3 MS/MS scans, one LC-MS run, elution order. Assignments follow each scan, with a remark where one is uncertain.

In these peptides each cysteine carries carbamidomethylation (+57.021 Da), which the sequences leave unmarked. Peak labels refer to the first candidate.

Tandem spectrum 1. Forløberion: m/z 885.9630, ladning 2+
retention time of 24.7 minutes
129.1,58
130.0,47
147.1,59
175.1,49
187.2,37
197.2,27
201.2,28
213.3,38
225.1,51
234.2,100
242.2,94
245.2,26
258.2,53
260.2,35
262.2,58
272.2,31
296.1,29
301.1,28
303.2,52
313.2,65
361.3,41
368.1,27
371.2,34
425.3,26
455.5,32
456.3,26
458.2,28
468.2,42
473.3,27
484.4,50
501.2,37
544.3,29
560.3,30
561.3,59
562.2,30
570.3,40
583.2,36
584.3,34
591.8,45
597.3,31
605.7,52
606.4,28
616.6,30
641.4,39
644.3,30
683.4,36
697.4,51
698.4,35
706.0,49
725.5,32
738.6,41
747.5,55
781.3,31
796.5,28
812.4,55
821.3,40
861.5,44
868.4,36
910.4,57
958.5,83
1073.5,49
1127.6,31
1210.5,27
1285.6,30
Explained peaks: 147.1 -> y1, 821.3 -> y16 2+, 187.2 -> b2, 258.2 -> b3, 371.2 -> b4, 570.3 -> b6, 641.4 -> b7, 738.6 -> b8, 129.1 -> y1-H2O
Candidate: EGALKAAPGSIKQDEEK
Est. probability: 50%
Precursor neutral mass: 1769.911 Da

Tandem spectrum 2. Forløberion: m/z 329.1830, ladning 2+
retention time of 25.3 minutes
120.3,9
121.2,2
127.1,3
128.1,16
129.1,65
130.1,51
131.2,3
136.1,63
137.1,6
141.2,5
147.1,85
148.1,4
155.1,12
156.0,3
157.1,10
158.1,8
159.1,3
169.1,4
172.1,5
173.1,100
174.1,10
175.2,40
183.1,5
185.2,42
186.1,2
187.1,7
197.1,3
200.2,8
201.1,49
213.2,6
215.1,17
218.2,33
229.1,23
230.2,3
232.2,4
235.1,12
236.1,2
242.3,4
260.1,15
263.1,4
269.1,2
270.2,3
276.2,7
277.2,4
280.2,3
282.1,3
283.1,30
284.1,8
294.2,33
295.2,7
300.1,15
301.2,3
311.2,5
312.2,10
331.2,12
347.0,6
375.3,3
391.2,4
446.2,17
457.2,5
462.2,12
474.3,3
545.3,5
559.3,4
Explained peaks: none
Candidate: no reliable match
Precursor neutral mass: 656.351 Da

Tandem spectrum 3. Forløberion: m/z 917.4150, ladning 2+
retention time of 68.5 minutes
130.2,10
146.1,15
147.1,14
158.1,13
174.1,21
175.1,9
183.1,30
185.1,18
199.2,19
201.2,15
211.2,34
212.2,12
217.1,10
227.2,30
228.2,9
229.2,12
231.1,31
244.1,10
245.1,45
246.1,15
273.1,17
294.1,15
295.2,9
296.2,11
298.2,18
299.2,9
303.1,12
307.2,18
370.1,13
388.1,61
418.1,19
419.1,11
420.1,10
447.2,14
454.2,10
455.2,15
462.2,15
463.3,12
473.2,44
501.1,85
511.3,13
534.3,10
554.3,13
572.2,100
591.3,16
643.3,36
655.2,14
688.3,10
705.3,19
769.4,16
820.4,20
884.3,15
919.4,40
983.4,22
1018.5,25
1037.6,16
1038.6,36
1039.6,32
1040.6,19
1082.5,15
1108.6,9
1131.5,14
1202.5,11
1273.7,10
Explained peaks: none
Candidate: not identified
Precursor neutral mass: 1832.815 Da

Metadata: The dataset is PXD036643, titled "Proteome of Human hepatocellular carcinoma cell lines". Species: Homo sapiens. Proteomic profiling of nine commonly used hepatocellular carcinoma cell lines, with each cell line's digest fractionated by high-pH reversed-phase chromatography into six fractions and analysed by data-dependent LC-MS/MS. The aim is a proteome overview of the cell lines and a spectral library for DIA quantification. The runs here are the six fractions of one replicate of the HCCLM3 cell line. Experimental condition: run type: fraction series; strain: HCCLM3; material: cultured cells; health: hepatocellular carcinoma; medium: DMEM with 10% fetal bovine serum; extract: whole-cell lysate tryptic peptides, high-pH reversed-phase fractionated; fraction: 3. The protease here was trypsin. Mass spectrometer Q Exactive HF, fragmentation HCD. Fragment masses are of low resolution, good to about 0.5 m/z.